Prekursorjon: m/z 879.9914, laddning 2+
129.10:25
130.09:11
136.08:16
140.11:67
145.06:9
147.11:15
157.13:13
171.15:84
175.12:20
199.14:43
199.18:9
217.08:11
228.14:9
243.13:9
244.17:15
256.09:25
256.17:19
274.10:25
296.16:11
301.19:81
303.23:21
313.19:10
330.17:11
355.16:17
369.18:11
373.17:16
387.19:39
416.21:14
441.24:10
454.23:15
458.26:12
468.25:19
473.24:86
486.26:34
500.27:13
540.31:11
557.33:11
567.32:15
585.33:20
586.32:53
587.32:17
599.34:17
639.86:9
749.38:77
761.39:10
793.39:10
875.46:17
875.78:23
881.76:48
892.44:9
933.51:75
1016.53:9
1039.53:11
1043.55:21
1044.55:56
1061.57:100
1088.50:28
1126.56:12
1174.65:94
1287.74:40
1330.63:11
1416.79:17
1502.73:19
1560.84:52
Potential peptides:
1. VVGSELIQK(prop)YLGDGPK 90%
Formula: C80H131N19O25
Mass error: +6.8 ppm
Share of listed intensity explained: 70%
Bond coverage: 14 of 15
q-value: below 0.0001
Organism: Homo sapiens
Neutral mass: 1757.968 Da
Residues the ladder does not order: none
Ions assigned:
129.10:25 (y1-H2O)
130.09:11 (y1-NH3)
136.08:16 (immonium Y)
140.11:67 (unassigned)
145.06:9 (int. GS)
147.11:15 (y1)
157.13:13 (unassigned)
171.15:84 (a2)
175.12:20 (unassigned)
199.14:43 (b2)
199.18:9 (unassigned)
217.08:11 (int. SE)
228.14:9 (unassigned)
243.13:9 (int. EL)
244.17:15 (y2)
256.09:25 (int. GSE-H2O)
256.17:19 (b3)
274.10:25 (int. GSE)
296.16:11 (unassigned)
301.19:81 (y3)
303.23:21 (unassigned)
313.19:10 (int. QK(prop))
330.17:11 (int. SEL)
355.16:17 (unassigned)
369.18:11 (unassigned)
373.17:16 (int. VGSE)
387.19:39 (int. GSEL)
416.21:14 (y4)
441.24:10 (unassigned)
454.23:15 (b5-H2O)
458.26:12 (unassigned)
468.25:19 (unassigned)
473.24:86 (y5)
486.26:34 (unassigned)
500.27:13 (unassigned)
540.31:11 (unassigned)
557.33:11 (a6)
567.32:15 (b6-H2O)
585.33:20 (b6)
586.32:53 (y6)
587.32:17 (unassigned)
599.34:17 (unassigned)
639.86:9 (unassigned)
749.38:77 (y7)
761.39:10 (unassigned)
793.39:10 (unassigned)
875.46:17 (unassigned)
875.78:23 (unassigned)
881.76:48 (unassigned)
892.44:9 (unassigned)
933.51:75 (y8)
1016.53:9 (unassigned)
1039.53:11 (unassigned)
1043.55:21 (y9-H2O)
1044.55:56 (y9-NH3)
1061.57:100 (y9)
1088.50:28 (unassigned)
1126.56:12 (unassigned)
1174.65:94 (y10)
1287.74:40 (y11)
1330.63:11 (unassigned)
1416.79:17 (y12)
1502.73:19 (unassigned)
1560.84:52 (y14)

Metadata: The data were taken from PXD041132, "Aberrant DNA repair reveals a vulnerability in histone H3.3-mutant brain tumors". Sample organism: Homo sapiens. Recorded for this sample: strain: U2OS; material: cells (histone gel bands from total extract). The proteins were cleaved with trypsin. Spectra were acquired by HCD fragmentation; the instrument was Q Exactive HF.